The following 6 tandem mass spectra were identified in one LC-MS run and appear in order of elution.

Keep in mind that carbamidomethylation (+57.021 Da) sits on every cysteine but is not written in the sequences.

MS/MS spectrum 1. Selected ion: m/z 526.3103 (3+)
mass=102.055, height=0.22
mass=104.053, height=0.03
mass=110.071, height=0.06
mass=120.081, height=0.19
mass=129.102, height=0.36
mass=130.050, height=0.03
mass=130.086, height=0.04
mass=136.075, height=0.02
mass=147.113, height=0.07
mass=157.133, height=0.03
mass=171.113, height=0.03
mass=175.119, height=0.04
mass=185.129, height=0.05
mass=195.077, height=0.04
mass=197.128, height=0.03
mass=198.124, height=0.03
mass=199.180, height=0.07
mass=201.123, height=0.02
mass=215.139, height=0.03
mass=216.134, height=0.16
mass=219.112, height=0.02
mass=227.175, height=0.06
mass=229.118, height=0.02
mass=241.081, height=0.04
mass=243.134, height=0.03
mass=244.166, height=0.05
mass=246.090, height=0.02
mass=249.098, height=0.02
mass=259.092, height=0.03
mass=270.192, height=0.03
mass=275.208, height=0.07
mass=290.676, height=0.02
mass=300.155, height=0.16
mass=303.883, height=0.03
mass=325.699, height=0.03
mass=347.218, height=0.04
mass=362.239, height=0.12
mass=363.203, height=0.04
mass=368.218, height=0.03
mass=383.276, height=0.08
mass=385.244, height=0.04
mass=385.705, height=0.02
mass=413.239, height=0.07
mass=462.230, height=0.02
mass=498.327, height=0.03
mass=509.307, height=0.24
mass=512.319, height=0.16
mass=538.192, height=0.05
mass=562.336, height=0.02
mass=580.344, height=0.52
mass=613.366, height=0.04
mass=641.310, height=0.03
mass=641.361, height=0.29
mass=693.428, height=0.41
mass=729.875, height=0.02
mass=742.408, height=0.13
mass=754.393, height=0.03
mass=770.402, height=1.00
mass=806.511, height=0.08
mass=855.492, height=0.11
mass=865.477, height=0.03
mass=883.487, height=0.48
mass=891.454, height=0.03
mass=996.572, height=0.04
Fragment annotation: immonium E (102.06) | immonium F (120.08) | y1-H2O (129.10) | y1-NH3 (130.09) | y1 (147.11) | int(IA-CO) (157.13) | int(IA) (185.13) | int(SK-H2O) (198.12) | int(LL-CO) (199.18) | int(LE-CO) (215.14) | int(SK) (216.13) | int(AF) (219.11) | int(LL) (227.18) | int(EE-H2O) (241.08) | int(LE) (243.13) | int(EE) (259.09) | b2 (270.19) | y2 (275.21) | y5++ (290.68) | y6++ (347.22) | y3 (362.24) | int(FSK) (363.20) | b3 (383.28) | b6++ (385.71) | y4 (509.31) | b4 (512.32) | y5-H2O (562.34) | y5 (580.34) | a5 (613.37) | b5 (641.36) | y6 (693.43) | a6 (742.41) | b6 (770.40) | y7 (806.51) | a7 (855.49) | b7-H2O (865.48) | b7 (883.49) | b8 (996.57)
Candidates, best first:
  RLLEEEIIAFSKK as its M+1 isotope (confidence 0.99)
Explained intensity: 84% | Measured neutral mass: 1575.909 Da (M+1 peak) | Residues whose order the peaks leave open: R1-L2

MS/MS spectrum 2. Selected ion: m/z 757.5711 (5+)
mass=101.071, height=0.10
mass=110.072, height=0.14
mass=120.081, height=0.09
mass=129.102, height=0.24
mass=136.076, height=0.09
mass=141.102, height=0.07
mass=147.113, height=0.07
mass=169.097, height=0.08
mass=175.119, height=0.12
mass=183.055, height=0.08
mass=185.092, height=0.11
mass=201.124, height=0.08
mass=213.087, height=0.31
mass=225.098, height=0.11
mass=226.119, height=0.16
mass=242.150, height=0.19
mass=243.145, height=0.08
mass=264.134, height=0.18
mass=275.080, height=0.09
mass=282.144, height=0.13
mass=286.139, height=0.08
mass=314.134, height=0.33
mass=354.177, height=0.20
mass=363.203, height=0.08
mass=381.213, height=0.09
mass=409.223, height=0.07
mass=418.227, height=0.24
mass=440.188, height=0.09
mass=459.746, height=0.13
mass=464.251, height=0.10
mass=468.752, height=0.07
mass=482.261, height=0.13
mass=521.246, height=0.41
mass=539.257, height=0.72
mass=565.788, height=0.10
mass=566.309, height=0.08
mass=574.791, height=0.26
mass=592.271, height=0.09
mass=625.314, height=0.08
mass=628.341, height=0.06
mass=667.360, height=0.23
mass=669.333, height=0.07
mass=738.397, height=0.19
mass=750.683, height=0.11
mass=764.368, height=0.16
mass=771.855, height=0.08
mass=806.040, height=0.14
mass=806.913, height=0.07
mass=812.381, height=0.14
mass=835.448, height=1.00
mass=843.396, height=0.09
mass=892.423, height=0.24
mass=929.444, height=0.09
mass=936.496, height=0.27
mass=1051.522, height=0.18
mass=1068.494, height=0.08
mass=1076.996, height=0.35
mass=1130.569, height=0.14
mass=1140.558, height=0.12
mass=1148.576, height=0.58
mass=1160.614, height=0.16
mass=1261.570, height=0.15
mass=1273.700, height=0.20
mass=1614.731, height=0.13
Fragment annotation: immonium Q (101.07) | immonium H (110.07) | immonium F (120.08) | int(PA-CO) (141.10) | int(PA) (169.10) | y1 (175.12) | int(PS) (185.09) | int(VT) (201.12) | int(PD) (213.09) | b2 (225.10) | int(PQ) (226.12) | int(PPS-H2O) (264.13) | int(PPS) (282.14) | int(TPD) (314.13) | int(PQQ) (354.18) | int(PPSV) (381.21) | y7-H2O++ (409.22) | y7++ (418.23) | b4 (440.19) | y8-H2O++ (459.75) | y8++ (468.75) | int(PPSVT) (482.26) | b14+++ (521.25) | b5 (539.26) | y10-H2O++ (565.79) | y4 (566.31) | y10++ (574.79) | int(PHEVE) (592.27) | y11++ (625.31) | y5 (667.36) | y6 (738.40) | b20+++ (750.68) | b7 (764.37) | y7 (835.45) | b8 (892.42) | y8 (936.50) | y9 (1051.52) | b19-NH3++ (1068.49) | b19++ (1077.00) | y10-H2O (1130.57) | y10 (1148.58)
Candidates, best first:
  HSQSVPQQPEDEAKPHEVEPPSVTPDTPATMFLR as its M+2 isotope (confidence 0.99)
Explained intensity: 76% | Measured neutral mass: 3782.819 Da (M+2 peak) | Residues whose order the peaks leave open: H1-S2, Q3-S4, P6-Q7, P9-K14, P15-E19, P21-V23, M31-L33

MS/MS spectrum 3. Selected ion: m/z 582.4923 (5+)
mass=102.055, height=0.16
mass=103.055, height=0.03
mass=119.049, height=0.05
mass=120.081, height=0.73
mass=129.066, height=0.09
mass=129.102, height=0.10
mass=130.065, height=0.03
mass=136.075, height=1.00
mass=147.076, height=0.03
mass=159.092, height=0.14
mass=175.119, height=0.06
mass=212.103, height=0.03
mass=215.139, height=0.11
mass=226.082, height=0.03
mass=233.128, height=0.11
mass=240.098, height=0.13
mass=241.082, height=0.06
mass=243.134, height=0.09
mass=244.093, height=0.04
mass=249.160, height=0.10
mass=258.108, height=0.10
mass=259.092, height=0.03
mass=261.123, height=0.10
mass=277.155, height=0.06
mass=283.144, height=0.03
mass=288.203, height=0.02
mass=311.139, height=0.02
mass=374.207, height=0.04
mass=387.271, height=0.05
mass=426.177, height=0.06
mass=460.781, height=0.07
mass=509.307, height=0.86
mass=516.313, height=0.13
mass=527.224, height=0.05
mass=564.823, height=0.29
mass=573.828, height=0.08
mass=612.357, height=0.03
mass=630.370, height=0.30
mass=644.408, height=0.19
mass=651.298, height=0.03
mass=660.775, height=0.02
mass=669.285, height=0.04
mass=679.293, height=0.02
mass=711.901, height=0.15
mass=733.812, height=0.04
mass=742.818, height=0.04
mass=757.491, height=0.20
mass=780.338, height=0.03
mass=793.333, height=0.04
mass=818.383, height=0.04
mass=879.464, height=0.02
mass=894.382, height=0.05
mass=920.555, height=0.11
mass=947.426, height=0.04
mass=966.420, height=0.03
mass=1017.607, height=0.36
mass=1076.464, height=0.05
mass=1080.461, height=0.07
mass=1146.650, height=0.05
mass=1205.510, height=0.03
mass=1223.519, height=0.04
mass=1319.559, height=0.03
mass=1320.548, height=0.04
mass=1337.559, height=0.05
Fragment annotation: a1 (102.06) | immonium F (120.08) | immonium Y (136.08) | immonium W (159.09) | y1 (175.12) | int(LE-CO) (215.14) | int(EN-H2O) (226.08) | int(PY-CO) (233.13) | b2-H2O (240.10) | b2-NH3 (241.08) | int(LE) (243.13) | int(EN) (244.09) | int(YL-CO) (249.16) | b2 (258.11) | int(EE) (259.09) | int(PY) (261.12) | int(YL) (277.16) | int(FY-CO) (283.14) | y2 (288.20) | int(FY) (311.14) | int(PYL) (374.21) | y3 (387.27) | b3-H2O (426.18) | y7++ (460.78) | y8++ (509.31) | y4 (516.31) | b4-H2O (527.22) | y9-H2O++ (564.82) | y9++ (573.83) | y10++ (630.37) | y5 (644.41) | b10-NH3++ (660.78) | b10++ (669.29) | y11++ (711.90) | b11-H2O++ (733.81) | b11++ (742.82) | y6 (757.49) | b6-H2O (818.38) | y7 (920.56) | b7-H2O (947.43) | y8 (1017.61) | b8-H2O (1076.46) | y9 (1146.65) | b9-H2O (1205.51) | b9 (1223.52) | b10-H2O (1319.56) | b10 (1337.56)
Candidates, best first:
  EQWTKYEEENFYLEPYLKEVIR as its M+2 isotope (confidence 0.99)
Explained intensity: 90% | Measured neutral mass: 2907.425 Da (M+2 peak) | Residues whose order the peaks leave open: E1-Q2, W3-E9

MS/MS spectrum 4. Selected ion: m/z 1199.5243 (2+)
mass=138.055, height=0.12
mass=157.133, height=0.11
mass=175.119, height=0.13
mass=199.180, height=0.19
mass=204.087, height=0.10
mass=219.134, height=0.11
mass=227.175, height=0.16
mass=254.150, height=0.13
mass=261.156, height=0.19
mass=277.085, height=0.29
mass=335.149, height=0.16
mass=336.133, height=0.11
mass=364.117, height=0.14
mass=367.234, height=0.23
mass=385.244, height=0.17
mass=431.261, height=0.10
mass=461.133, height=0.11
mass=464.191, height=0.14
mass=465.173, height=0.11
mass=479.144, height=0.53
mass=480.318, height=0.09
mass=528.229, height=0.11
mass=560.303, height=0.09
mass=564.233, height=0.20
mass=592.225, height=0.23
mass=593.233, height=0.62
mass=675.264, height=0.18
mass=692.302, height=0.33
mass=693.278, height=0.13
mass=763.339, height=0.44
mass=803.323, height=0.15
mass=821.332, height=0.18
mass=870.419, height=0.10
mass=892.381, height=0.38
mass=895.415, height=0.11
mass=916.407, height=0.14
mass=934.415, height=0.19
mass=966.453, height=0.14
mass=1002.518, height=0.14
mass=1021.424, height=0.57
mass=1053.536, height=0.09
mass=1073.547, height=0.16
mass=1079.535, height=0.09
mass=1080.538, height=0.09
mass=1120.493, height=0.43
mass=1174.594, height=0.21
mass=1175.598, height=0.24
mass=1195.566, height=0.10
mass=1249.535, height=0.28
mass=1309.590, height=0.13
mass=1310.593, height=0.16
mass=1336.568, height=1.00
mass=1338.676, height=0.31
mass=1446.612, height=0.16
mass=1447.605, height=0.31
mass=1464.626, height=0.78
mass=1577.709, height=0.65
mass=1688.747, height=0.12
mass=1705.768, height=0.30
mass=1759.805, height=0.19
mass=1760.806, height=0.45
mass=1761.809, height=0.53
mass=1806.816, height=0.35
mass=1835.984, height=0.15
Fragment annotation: y1 (175.12) | b2 (277.09) | y2 (335.15) | b3 (364.12) | b4-H2O (461.13) | y3 (464.19) | b4 (479.14) | b5-CH4SO (528.23) | a5 (564.23) | b5 (592.23) | y4 (593.23) | b6-H2O (675.26) | y5 (692.30) | b6 (693.28) | y6 (763.34) | b7-H2O (803.32) | b7 (821.33) | b8-CH4SO (870.42) | y7 (892.38) | b8-H2O (916.41) | b8 (934.42) | y8 (1021.42) | y9 (1120.49) | y10 (1249.54) | y11 (1336.57) | y12-H2O (1446.61) | y12-NH3 (1447.61) | y12 (1464.63) | y13 (1577.71) | y14 (1705.77) | y15 (1806.82)
Candidates, best first:
  M[+15.9949]ESDLTQLQSEVEEAVQ[+0.9840]ECR (confidence 0.98)
Explained intensity: 64% | Measured neutral mass: 2397.034 Da | Residues whose order the peaks leave open: M1-E2

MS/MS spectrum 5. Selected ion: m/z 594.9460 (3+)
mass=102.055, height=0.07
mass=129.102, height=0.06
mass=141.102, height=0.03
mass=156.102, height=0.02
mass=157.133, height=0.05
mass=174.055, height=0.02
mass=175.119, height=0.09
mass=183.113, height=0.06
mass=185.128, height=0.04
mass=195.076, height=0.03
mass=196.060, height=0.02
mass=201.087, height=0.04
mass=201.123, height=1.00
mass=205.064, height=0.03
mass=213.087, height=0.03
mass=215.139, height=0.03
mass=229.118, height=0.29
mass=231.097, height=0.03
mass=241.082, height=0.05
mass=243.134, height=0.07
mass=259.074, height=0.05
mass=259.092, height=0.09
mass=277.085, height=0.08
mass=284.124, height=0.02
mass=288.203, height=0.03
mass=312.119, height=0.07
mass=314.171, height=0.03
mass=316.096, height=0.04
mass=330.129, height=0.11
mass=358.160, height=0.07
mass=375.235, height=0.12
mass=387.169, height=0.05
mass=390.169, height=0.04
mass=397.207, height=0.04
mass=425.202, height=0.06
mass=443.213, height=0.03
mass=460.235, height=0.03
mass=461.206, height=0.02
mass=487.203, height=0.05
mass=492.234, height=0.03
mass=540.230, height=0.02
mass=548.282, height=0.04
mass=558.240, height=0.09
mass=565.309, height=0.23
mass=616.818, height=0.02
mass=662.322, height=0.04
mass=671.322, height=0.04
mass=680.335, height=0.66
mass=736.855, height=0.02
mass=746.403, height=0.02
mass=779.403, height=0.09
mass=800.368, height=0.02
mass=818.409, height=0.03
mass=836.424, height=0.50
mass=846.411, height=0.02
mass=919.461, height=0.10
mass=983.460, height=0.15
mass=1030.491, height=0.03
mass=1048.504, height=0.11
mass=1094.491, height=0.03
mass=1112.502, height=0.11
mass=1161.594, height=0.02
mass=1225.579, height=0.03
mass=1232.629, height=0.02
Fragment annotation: immonium E (102.06) | int(AL-CO) (157.13) | y1 (175.12) | int(AL) (185.13) | int(EA) (201.09) | a2 (201.12) | int(M[+15.9949]G) (205.06) | int(LE-CO) (215.14) | b2 (229.12) | int(EE-CO) (231.10) | int(EE-H2O) (241.08) | int(LE) (243.13) | int(EM[+15.9949]-H2O) (259.07) | int(EE) (259.09) | int(EM[+15.9949]) (277.09) | y2 (288.20) | int(EEA-H2O) (312.12) | int(EAL) (314.17) | int(EEA) (330.13) | b3 (358.16) | y3 (375.24) | int(LEM[+15.9949]) (390.17) | int(LEEA) (443.21) | y8-CH4SO++ (460.24) | int(ALEM[+15.9949]) (461.21) | b4 (487.20) | y8++ (492.23) | b5-H2O (540.23) | y4-NH3 (548.28) | b5 (558.24) | y4 (565.31) | y5-H2O (662.32) | b6 (671.32) | y5 (680.34) | y6 (779.40) | b7 (800.37) | y7-H2O (818.41) | y7 (836.42) | y8-CH4SO (919.46) | y8 (983.46) | y9-CH4SO (1048.50) | y9-H2O (1094.49) | y9 (1112.50) | y10-CH4SO (1161.59) | y10 (1225.58) | y11-CH4SO (1232.63)
Candidates, best first:
  DLEEALEM[+15.9949]GVDW[+3.9949]SLR (confidence 0.90)
Explained intensity: 89% | Measured neutral mass: 1781.816 Da | Residues whose order the peaks leave open: D1-L2

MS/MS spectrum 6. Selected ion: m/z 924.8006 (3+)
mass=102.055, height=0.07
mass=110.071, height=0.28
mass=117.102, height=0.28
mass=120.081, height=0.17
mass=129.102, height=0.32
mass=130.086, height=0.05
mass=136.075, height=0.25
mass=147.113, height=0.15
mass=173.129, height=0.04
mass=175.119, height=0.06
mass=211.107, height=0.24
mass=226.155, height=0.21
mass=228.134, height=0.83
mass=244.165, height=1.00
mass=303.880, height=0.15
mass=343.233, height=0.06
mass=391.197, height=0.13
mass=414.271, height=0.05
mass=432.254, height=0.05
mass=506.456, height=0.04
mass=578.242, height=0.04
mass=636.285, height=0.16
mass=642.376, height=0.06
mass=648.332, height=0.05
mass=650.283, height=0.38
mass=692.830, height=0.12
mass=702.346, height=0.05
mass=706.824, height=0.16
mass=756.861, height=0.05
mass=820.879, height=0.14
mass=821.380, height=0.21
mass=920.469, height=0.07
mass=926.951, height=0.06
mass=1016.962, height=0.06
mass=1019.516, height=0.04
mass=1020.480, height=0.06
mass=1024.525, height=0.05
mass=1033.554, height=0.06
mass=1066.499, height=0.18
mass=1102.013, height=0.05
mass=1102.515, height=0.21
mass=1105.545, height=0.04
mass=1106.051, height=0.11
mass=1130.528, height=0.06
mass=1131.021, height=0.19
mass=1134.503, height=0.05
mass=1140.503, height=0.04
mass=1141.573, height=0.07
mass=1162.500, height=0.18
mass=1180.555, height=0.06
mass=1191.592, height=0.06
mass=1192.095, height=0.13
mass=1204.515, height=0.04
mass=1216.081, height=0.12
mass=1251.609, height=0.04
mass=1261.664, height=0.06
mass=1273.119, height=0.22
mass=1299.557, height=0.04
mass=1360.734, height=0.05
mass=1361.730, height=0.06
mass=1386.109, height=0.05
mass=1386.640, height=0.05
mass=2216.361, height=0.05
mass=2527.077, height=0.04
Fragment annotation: immonium E (102.06) | immonium H (110.07) | y1-H2O (129.10) | y1-NH3 (130.09) | immonium Y (136.08) | y1 (147.11) | b2-NH3 (211.11) | y2-H2O (226.16) | b2 (228.13) | y2 (244.17) | y3 (343.23) | b3 (391.20) | y4 (414.27) | y6 (642.38) | b11++ (650.28) | b12++ (706.82) | b14++ (820.88) | b14++ 13C (821.38) | y8 (920.47) | b16++ (926.95) | y9 (1033.55) | y19++ (1105.55) | y19++ 13C (1106.05) | b19++ (1130.53) | a10 (1134.50) | b10 (1162.50) | y21++ (1191.59) | y21++ 13C (1192.10) | y11 (1261.66) | y22++ (1273.12) | b11 (1299.56) | y12 (1360.73) | y12 13C (1361.73)
Candidates, best first:
  VQYTAYEEGVHLVEVLYDEVAVPK with a sodium ion in place of a proton (+21.982 Da); the site is not settled (confidence 0.90)
Measured neutral mass: 2771.380 Da

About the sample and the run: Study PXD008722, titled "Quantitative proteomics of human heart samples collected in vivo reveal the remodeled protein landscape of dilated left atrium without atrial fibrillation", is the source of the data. The sample was prepared from Homo sapiens. Digestion enzyme: trypsin. The mass spectrometer used was Q Exactive, with HCD as the fragmentation method.